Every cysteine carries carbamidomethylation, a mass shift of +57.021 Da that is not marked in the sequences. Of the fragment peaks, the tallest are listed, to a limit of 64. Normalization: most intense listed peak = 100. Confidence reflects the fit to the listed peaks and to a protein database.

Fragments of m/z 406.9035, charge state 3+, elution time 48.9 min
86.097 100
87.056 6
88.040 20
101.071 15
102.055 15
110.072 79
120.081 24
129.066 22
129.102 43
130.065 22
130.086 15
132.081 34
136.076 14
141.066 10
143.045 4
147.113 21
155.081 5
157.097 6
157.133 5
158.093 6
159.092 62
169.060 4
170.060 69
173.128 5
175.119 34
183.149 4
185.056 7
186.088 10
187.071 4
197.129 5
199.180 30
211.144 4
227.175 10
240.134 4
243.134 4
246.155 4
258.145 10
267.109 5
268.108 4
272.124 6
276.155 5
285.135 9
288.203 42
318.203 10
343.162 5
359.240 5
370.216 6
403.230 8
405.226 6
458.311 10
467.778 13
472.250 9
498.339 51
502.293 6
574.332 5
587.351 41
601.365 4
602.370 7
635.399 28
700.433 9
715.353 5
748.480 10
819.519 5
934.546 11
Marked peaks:
m/z 175.119: y1 +R
m/z 288.203: y2 +L
m/z 498.339: y4 +PL
m/z 635.399: y5 +H
m/z 318.203: y5++
m/z 748.480: y6 +L
m/z 819.519: y7 +A
m/z 934.546: y8 +D
m/z 467.778: y8++
m/z 574.332: y11++ +GGV
m/z 129.066: b2 +AG
m/z 186.088: b3 +G
m/z 101.071: a2
m/z 158.093: a3
m/z 129.102: int GV-CO
m/z 157.097: int GV
m/z 183.149: int PL-CO
m/z 187.071: int DA
m/z 211.144: int PL
m/z 272.124: int GVD
m/z 343.162: int GVDA
m/z 86.097: imm L/I
m/z 88.040: imm D
m/z 110.072: imm H
Best hit: AGGVDALHPLLR [very high]
Chemical formula: C54H91N17O15; Error: +0.5 ppm; Explained intensity: 50%; Organism: Myxococcus xanthus; Order not shown by the fragments: P9-L10
Probably co-isolated: LLEVLAR, 2+, precursor 407.26. Ions: b2 227.175, y2 246.155, y3 359.240, y4 458.311, y5 587.351, y6 700.433

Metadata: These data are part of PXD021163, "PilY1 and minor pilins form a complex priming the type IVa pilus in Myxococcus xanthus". The sample under study is from Myxococcus xanthus DK 1622. The sample: strain: DK1622 derivative. The proteins had been digested by trypsin. MS used: Q Exactive.